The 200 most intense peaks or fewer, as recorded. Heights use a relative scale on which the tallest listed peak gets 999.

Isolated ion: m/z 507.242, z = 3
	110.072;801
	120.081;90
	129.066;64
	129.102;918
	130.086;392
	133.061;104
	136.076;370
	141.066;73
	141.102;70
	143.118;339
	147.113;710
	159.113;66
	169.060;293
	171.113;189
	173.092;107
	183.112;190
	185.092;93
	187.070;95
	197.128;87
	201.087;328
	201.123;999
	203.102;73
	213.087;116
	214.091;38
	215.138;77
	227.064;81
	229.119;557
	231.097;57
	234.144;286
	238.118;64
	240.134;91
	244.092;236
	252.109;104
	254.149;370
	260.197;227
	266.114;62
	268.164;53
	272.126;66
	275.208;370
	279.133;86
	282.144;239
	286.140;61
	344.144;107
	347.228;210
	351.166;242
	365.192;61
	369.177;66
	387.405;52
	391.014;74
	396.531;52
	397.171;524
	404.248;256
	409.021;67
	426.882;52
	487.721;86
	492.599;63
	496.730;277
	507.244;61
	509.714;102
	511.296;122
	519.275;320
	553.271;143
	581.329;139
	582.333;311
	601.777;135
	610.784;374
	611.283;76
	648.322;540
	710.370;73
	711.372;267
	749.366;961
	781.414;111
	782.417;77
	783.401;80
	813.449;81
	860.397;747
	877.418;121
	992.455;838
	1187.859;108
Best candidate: EGLDLDQTEDEKK (0.99)
Elemental formula: C62H102N16O28; Calculated mass: 1518.7049 Da; Bonds covered: 11 of 12; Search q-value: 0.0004; Measured neutral mass: 1518.704 Da; Order not shown by the fragments: E1-G2
Peak annotations:
- LD-CO internal, 201.123
- y6, 749.366
- y1-H2O, 129.102
- y8, 992.455
- y7-NH3, 860.397
- y1, 147.113
- LD internal, 229.119
- y5, 648.322
- b4-H2O, 397.171
- y1-NH3, 130.086
- y10 2+, 610.784
- y2, 275.208
- GL-CO internal, 143.118
- y4, 519.275
- b2-H2O, 169.060
- y8 2+, 496.730
- y3, 404.248
- b3-H2O, 282.144
- DQ internal, 244.092
- GL internal, 171.113
- y9 2+, 553.271
- y10-H2O 2+, 601.777
- y7, 877.418
- TE-H2O internal, 213.087
- DLD internal, 344.144
- b2, 187.070
- y8-H2O 2+, 487.721
- y10 2+ M+1, 611.283
- TE-CO internal, 203.102
- GLD internal, 286.140
- p 3+, 507.244
- TE internal, 231.097
- TE-H2O internal M+1, 214.091

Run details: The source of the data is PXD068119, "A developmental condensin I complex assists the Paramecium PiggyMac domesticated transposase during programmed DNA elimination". Source species: Paramecium tetraurelia. Protease for the digest: trypsin. Instrument used: timsTOF Pro 2.